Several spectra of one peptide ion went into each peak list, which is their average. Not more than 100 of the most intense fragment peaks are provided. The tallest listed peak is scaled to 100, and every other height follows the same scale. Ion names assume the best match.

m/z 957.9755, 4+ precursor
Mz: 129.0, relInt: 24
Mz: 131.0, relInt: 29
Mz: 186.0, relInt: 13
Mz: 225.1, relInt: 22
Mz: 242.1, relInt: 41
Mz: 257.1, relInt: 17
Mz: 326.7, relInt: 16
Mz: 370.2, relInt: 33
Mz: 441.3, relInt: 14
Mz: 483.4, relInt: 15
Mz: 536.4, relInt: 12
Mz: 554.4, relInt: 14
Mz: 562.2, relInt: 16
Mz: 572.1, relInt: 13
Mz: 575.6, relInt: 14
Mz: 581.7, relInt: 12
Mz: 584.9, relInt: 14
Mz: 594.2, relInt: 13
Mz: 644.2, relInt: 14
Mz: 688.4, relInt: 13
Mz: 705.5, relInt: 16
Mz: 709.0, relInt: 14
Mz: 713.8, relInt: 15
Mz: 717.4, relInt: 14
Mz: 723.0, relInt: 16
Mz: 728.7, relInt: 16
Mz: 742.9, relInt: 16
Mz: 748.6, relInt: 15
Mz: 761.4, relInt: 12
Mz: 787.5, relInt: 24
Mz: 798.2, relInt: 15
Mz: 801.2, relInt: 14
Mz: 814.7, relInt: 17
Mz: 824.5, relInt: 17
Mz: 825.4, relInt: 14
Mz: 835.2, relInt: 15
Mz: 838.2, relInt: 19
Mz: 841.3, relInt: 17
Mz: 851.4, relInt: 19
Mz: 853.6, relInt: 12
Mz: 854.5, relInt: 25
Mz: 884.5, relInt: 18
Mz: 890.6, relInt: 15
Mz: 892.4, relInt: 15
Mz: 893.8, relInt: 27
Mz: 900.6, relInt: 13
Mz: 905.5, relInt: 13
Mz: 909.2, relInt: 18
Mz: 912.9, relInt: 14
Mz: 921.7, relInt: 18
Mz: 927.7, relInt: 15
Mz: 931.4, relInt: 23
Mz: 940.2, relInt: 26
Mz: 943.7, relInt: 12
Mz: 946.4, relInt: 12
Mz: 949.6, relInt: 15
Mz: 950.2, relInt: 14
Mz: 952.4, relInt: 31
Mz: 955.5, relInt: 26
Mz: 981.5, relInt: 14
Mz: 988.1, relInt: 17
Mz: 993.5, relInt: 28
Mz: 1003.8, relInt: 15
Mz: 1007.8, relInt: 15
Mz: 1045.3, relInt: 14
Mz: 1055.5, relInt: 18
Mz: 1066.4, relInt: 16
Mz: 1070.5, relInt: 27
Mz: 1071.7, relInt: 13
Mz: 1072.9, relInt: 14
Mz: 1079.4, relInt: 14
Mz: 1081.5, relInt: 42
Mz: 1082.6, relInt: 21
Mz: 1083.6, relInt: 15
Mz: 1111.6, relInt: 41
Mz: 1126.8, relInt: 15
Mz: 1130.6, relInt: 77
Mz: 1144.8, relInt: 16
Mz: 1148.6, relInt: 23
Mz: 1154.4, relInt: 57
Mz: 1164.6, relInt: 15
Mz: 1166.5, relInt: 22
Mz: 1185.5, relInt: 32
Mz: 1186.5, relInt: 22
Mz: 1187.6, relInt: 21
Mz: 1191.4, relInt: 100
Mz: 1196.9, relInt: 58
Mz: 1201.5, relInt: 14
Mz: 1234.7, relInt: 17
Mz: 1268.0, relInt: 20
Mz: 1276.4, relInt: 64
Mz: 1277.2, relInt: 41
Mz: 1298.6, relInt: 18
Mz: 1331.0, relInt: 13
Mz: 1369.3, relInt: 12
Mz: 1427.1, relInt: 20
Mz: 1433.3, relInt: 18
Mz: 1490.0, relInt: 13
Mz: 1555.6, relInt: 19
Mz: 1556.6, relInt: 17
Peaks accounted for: 824.5: y6, 955.5: y7 +M, 1070.5: y8 +D, 1185.5: y9 +D, 1298.6: y10 +I, 1555.6: y12 +EQ, 884.5: y14^2+ +VL, 1276.4: y22^2+, 851.4: y22^3+, 1055.5: y27^3+, 1111.6: y29^3+ +PA, 1130.6: y30^3+ +G, 1196.9: y32^3+ +QA, 242.1: b2 +LQ, 370.2: b3 +Q, 441.3: b4 +A, 688.4: b13^2+, 1081.5: b21^2+, 554.4: y4-H2O, 225.1: b2-NH3, 1186.5: y9 isotope, 1556.6: y12 isotope
First choice: LQQAGPAWIQGKPAGSWATLVLEQIDDMHDYYAR
Confidence in the match: almost certain
Formula: C173H258N46O51S
Calculated monoisotopic mass: 3827.8730 Da
Order not fixed by the main ion series: L1-Q2, P6-A7, W8-K12, A14-L20, E23-Q24, H29-R34

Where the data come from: The biological material was derived from Escherichia coli. Fragmentation technique: HCD. Expect fragment mass errors of up to 0.5 m/z.